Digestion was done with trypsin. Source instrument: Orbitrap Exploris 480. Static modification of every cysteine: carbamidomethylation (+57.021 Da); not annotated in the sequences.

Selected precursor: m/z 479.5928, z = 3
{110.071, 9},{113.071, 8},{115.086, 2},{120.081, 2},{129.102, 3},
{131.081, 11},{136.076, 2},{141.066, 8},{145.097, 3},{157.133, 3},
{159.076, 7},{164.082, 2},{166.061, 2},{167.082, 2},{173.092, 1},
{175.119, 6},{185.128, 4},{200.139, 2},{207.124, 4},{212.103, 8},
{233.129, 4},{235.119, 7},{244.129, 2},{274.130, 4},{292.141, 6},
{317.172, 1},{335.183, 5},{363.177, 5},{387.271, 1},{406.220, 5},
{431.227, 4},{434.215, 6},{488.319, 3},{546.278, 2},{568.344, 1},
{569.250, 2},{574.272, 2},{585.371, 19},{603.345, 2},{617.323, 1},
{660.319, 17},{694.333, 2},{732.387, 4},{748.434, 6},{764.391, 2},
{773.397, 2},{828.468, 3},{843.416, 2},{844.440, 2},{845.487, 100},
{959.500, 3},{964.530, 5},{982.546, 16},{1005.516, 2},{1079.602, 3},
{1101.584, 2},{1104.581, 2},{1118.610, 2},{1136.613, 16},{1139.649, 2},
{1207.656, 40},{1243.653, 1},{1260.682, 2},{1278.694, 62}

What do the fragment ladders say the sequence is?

The precursor at m/z 479.5928, charge 3+, has a neutral mass of 1435.757 Da.

y series, read from the C-terminus, starting from water plus a proton (19.018):
y1 175.119: +156.101 = R
y3 387.271: +212.152 = possibly L/I + V
y4 488.319: +101.048 = T
y5 585.371: +97.052 = P
y6 748.434: +163.063 = Y
y7 845.487: +97.053 = P
y8 982.546: +137.059 = H
y9 1079.602: +97.056 = P
y10 1136.613: +57.011 = G
y11 1207.656: +71.043 = A
y12 1278.694: +71.038 = A
From the last y ion to the intact peptide (MH+): 158.07 = possibly A + S, or G + T

That gives (158.07 Da)AAGPHPYPT(212.152 Da)R; these steps do not settle the rest.

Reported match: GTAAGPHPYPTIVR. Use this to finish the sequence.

158.07 Da is GT, whose residues add up to 158.069.
212.152 Da is IV, whose residues add up to 212.152.
Whole peptide: calculated 1435.757 Da, measured 1435.757.

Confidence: 99%
Ions assigned: 110.071 -> imm(H), 131.081 -> a2, 136.076 -> imm(Y), 141.066 -> b2-H2O, 145.097 -> TA-CO internal, 159.076 -> b2, 173.092 -> TA internal, 175.119 -> y1, 207.124 -> PH-CO internal, 212.103 -> b3-H2O, 235.119 -> PH internal, 244.129 -> TAA internal, 292.141 -> GPH internal, 363.177 -> AGPH internal, 387.271 -> y3, 488.319 -> y4, 568.344 -> y5-NH3, 574.272 -> b7-H2O, 585.371 -> y5, 748.434 -> y6, 828.468 -> y7-NH3, 845.487 -> y7, 964.530 -> y8-H2O, 982.546 -> y8, 1079.602 -> y9, 1118.610 -> y10-H2O, 1136.613 -> y10, 1207.656 -> y11, 1260.682 -> y12-H2O, 1278.694 -> y12